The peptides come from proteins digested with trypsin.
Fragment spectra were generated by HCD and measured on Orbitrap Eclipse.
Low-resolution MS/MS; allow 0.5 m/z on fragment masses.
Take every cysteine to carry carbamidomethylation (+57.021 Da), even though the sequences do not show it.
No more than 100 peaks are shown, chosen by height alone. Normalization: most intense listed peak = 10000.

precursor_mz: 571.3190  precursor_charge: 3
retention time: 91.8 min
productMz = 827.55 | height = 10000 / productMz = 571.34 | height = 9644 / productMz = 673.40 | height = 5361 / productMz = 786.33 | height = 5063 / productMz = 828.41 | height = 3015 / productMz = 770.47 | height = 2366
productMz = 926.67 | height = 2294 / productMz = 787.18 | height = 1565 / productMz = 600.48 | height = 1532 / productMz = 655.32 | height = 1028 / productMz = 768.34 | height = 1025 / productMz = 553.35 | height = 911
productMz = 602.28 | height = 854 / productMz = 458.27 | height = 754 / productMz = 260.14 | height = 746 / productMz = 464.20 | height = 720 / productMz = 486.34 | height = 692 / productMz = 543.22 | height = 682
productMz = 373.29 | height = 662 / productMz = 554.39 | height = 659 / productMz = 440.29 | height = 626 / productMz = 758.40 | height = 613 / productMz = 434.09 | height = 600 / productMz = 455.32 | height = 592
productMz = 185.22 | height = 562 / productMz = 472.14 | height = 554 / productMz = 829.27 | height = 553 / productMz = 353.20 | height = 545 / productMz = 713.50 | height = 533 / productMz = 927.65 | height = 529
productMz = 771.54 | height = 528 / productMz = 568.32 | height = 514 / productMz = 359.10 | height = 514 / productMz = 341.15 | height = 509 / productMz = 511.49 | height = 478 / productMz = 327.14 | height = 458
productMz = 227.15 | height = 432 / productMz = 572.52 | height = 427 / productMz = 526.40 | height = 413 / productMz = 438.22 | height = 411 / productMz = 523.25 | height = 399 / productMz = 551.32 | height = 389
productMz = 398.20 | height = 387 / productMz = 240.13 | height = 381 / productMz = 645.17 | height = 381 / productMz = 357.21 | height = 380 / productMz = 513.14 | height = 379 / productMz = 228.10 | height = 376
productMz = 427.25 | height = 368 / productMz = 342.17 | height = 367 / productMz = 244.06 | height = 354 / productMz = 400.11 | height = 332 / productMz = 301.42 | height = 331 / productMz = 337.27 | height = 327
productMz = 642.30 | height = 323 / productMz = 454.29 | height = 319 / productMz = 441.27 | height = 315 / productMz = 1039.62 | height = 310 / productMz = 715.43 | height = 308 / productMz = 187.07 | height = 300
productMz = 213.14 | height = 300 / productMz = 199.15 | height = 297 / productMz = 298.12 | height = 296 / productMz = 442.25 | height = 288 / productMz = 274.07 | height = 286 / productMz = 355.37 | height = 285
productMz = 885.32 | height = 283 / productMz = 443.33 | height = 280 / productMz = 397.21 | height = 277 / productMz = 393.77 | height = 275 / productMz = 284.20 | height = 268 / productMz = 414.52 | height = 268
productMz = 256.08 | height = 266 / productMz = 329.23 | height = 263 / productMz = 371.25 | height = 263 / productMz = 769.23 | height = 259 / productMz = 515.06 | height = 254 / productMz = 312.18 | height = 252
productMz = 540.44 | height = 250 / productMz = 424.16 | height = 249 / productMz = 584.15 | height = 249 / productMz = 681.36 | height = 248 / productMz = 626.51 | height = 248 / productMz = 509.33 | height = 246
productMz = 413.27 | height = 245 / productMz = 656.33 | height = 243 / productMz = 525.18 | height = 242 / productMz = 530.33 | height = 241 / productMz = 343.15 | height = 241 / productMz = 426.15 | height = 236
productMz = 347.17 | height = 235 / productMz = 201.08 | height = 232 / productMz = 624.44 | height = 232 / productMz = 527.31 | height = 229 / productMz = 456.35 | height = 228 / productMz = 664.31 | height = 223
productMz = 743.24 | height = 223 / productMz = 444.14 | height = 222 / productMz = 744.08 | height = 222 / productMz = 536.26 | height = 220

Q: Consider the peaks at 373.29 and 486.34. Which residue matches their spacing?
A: The match is leucine or isoleucine (L/I): gap 113.05, residue mass 113.08.

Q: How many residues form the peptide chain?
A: 17 residues in total.

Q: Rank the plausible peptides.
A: SGECPAALVGGINLLLK
Confidence: very high, 99%
Alternative assignments: none

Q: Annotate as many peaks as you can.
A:
- y2, 260.14
- y3, 373.29
- y4, 486.34
- y5, 600.48
- y6, 713.50
- y7, 770.47
- y8, 827.55
- y9, 926.67
- y10, 1039.62
- b3, 274.07
- b6, 602.28
- b7, 673.40
- b8, 786.33
- b9, 885.32
- b7-18, 655.32
- b8-18, 768.34
- b7-18 isotope, 656.33
- b8-18 isotope, 769.23
- y7 isotope, 771.54
- b8 isotope, 787.18
- y8 isotope, 828.41
- y9 isotope, 927.65

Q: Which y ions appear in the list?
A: y2, y3, y4, y5, y6, y7, y8, y9 and y10.

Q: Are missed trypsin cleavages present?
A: There are none.